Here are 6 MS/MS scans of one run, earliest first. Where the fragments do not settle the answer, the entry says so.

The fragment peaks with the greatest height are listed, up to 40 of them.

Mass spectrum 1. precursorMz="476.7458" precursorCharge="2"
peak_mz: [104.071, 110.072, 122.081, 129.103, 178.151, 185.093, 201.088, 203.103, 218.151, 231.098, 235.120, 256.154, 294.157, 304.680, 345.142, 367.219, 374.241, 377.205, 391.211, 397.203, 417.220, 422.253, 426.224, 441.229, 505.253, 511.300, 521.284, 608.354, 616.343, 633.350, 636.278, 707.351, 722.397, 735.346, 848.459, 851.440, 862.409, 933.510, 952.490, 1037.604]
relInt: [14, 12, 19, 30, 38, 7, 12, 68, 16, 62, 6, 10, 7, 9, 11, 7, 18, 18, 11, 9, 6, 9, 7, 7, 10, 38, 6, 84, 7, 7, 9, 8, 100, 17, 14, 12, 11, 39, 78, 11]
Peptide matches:
  TENPHGVKA [0.99]
Bonds covered: 7 of 8; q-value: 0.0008; Residues the ladder does not order: K8-A9
Identified fragments: 110.072 -> immonium H, 203.103 -> a2, 218.151 -> y2, 231.098 -> b2, 235.120 -> PH internal, 256.154 -> y5(2+), 294.157 -> HGV internal, 304.680 -> y6(2+), 345.142 -> b3, 374.241 -> y4, 391.211 -> PHGV internal, 417.220 -> y8-H2O(2+), 422.253 -> HGVK internal, 426.224 -> y8(2+), 511.300 -> y5, 608.354 -> y6, 636.278 -> b6, 707.351 -> a7, 722.397 -> y7, 735.346 -> b7, 851.440 -> y8, 952.490 -> precursor

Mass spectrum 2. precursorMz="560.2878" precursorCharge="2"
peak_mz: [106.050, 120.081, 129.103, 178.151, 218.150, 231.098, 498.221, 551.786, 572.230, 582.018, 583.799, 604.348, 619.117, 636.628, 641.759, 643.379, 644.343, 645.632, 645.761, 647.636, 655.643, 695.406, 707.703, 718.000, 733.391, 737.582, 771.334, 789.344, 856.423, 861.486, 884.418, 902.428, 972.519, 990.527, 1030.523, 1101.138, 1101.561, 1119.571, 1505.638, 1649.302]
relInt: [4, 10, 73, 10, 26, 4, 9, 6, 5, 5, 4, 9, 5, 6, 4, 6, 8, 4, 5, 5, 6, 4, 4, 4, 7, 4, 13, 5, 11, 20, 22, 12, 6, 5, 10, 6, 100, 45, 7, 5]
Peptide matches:
  EEKESWIKA [0.99]
Bonds covered: 7 of 8; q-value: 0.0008; Residues the ladder does not order: S5-W6
Identified fragments: 218.150 -> y2, 231.098 -> a2, 498.221 -> b4-H2O, 604.348 -> y5, 733.391 -> y6, 771.334 -> b6-H2O, 789.344 -> b6, 861.486 -> y7, 884.418 -> b7-H2O, 902.428 -> b7, 972.519 -> y8-H2O, 990.527 -> y8, 1030.523 -> b8, 1119.571 -> precursor

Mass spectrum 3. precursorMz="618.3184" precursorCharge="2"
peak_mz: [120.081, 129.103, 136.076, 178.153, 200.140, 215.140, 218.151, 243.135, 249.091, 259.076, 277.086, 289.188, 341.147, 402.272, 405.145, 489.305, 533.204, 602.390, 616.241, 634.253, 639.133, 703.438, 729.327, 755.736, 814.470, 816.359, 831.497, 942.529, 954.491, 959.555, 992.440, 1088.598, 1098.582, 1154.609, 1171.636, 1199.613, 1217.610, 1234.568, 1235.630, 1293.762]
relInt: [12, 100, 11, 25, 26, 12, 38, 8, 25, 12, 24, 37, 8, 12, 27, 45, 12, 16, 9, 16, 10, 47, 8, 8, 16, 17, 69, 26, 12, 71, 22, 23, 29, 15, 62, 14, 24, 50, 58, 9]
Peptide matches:
  M[+15.9949]EQQTLSIAKA [0.50]
  M[+15.9949]EQQTISIAKA [0.50]
The sequence fits with Ile and with Leu.
Identified fragments (best match): 200.140 -> y2-H2O, 215.140 -> TL internal, 218.151 -> y2, 249.091 -> a2, 259.076 -> b2-H2O, 277.086 -> b2, 289.188 -> y3, 341.147 -> b3-CH4SO, 402.272 -> y4, 405.145 -> b3, 489.305 -> y5, 533.204 -> b4, 602.390 -> y6, 616.241 -> b5-H2O, 634.253 -> b5, 703.438 -> y7, 729.327 -> b6-H2O, 814.470 -> y8-NH3, 816.359 -> b7-H2O, 831.497 -> y8, 942.529 -> y9-NH3, 954.491 -> b9-CH4SO, 959.555 -> y9, 1088.598 -> y10, 1235.630 -> precursor

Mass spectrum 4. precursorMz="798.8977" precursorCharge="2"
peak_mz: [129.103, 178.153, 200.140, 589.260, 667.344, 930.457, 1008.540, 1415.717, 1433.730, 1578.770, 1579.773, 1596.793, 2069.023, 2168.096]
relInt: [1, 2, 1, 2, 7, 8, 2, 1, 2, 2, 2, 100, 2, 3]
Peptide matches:
  RSETDLLDIRSEY [0.90]
Bonds covered: 3 of 12; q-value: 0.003; Residues the ladder does not order: R1-D5, L6-D8, I9-E12
Identified fragments: 589.260 -> b5, 667.344 -> y5, 930.457 -> b8, 1008.540 -> y8, 1415.717 -> b12, 1596.793 -> precursor

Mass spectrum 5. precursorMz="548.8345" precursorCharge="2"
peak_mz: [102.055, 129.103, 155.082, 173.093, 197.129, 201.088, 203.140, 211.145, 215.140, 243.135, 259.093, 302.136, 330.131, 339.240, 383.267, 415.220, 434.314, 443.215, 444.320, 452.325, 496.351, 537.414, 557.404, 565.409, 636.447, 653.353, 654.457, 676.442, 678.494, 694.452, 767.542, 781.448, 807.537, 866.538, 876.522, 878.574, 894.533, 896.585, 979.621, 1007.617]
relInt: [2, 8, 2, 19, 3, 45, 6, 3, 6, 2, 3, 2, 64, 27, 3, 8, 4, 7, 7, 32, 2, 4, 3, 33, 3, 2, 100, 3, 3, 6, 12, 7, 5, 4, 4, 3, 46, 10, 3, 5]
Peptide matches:
  AEEIPLKILA [0.99]
Bonds covered: 8 of 9; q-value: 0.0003; Residues the ladder does not order: A1-E2
Identified fragments: 102.055 -> immonium E, 173.093 -> a2, 201.088 -> b2, 203.140 -> y2, 211.145 -> IP internal, 215.140 -> EI-CO internal, 243.135 -> EI internal, 259.093 -> EE internal, 302.136 -> a3, 330.131 -> b3, 339.240 -> PLK internal, 415.220 -> a4, 443.215 -> b4, 444.320 -> y4, 452.325 -> IPLK internal, 557.404 -> y5, 565.409 -> PLKIL internal, 653.353 -> b6, 654.457 -> y6, 767.542 -> y7, 781.448 -> b7, 866.538 -> a8, 876.522 -> b8-H2O, 878.574 -> y8-H2O, 894.533 -> b8, 896.585 -> y8, 979.621 -> a9, 1007.617 -> b9

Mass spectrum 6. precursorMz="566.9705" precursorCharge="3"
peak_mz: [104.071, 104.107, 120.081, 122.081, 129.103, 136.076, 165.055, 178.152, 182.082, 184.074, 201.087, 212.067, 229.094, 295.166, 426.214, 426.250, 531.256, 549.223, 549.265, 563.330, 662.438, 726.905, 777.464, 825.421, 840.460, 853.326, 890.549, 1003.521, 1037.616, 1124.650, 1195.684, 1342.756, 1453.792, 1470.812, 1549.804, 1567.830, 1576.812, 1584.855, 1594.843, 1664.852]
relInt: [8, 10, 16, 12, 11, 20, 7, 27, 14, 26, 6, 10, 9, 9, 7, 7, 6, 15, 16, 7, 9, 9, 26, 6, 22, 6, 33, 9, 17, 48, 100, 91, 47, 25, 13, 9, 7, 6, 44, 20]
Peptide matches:
  NNQFASFIDKVRFL [0.99]
Bonds covered: 9 of 13; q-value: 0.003; Residues the ladder does not order: K10-L14
Identified fragments: 120.081 -> immonium F, 212.067 -> b2-NH3, 229.094 -> b2, 662.438 -> y5, 726.905 -> y12-H2O(2+), 777.464 -> y6, 890.549 -> y7, 1037.616 -> y8, 1124.650 -> y9, 1195.684 -> y10, 1342.756 -> y11, 1453.792 -> y12-NH3, 1470.812 -> y12, 1549.804 -> b13-H2O, 1584.855 -> y13

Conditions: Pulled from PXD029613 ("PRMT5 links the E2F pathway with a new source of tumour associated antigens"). The sample originates from Homo sapiens. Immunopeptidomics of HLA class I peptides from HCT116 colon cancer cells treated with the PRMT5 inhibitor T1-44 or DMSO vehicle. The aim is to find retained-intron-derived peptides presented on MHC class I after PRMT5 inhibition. The peptides went into the measurement without being digested by a protease. Instrument = Orbitrap Fusion Lumos.